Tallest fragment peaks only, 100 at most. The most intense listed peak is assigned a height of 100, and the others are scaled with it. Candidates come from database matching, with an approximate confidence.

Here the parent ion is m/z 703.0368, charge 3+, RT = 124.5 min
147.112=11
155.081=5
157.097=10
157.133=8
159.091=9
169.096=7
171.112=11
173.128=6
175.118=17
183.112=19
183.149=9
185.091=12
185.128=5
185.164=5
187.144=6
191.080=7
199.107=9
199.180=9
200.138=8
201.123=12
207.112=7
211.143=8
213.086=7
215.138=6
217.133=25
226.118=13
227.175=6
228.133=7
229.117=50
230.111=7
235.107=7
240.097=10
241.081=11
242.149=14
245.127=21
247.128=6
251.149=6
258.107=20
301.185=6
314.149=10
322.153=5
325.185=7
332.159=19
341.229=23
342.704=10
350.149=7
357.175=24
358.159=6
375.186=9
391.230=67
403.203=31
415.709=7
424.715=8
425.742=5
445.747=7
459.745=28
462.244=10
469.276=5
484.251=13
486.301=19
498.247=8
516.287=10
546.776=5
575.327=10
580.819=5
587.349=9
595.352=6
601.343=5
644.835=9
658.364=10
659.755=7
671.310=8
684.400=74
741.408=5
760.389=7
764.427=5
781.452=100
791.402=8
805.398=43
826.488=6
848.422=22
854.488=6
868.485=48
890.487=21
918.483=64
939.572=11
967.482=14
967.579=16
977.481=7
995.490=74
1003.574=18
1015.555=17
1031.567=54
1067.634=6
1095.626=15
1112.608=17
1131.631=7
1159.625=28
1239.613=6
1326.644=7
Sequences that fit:
1. PQVHLESGFPFSPPTPTLR [99%]
Modified residues: none; Monoisotopic mass: 2106.0898 Da; Mass error: -0.6 ppm; Matched intensity: 40%; Bond coverage: 14 of 18; From protein: Bryoporin-like (LOC115571286, A0A671XID9); Protein's organism: Sparus aurata
What each peak is:
781.452: y7+
995.490: b9+
684.400: y6+
391.230: y7++
868.485: y8+
848.422: b8+
486.301: y4+
332.159: int(PFS)
1015.555: y9+
175.118: y1+
1112.608: y10+
226.118: b2+
314.149: int(PFS-H2O)
575.327: b5+
462.244: b4+
342.704: y6++
587.349: y5+
498.247: b9++
424.715: b8++
791.402: b7+
325.185: b3+
1326.644: b12+
977.481: b9-H2O+
415.709: b8-H2O++
1239.613: b11+
764.427: y7-NH3+
546.776: b10++
469.276: y4-NH3+
425.742: y8-H2O++

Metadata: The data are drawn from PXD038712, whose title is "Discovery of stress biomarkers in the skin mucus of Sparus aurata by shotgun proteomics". The origin of the sample is Sparus aurata. Conditions of this sample: material: skin mucus; treatment: hypoxia. The digestion used trypsin. Instrument | Q Exactive.